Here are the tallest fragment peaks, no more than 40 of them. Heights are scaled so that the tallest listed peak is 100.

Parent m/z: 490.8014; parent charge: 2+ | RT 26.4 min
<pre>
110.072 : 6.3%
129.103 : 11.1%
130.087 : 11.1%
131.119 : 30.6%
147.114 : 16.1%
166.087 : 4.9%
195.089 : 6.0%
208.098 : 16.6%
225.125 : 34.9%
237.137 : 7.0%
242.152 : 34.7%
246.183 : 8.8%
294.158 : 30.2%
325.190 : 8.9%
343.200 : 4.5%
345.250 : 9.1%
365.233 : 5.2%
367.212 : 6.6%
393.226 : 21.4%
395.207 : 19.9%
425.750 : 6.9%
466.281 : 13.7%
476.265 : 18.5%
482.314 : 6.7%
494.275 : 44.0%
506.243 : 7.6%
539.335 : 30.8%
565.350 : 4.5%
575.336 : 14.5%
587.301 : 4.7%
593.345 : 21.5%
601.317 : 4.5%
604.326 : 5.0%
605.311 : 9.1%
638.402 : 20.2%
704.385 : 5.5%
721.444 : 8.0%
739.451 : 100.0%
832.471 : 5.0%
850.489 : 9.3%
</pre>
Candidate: IQTVGHVVK (prob. 0.99)
Intensity explained: 65%; Backbone bonds with an ion: 7 of 8; From protein: Inosine-5'-monophosphate dehydrogenase 1 (IMPDH1, P20839); Species: Homo sapiens; Residues whose order the peaks leave open: I1-Q2
Marked peaks:
739.451	y7+
225.125	b2-NH3+
242.152	b2+
539.335	y5+
294.158	internal VGH
393.226	internal VGHV
638.402	y6+
395.207	internal TVGH
147.114	y1+
129.103	y1-H2O+
130.087	y1-NH3+
850.489	y8-NH3+
345.250	y3+
325.190	b3-H2O+
246.183	y2+
721.444	y7-H2O+
237.137	internal HV
425.750	y8-NH3++
482.314	y4+
110.072	H immonium
195.089	internal GH
343.200	b3+

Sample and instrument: Material from Homo sapiens was analysed. Fragmentation = HCD.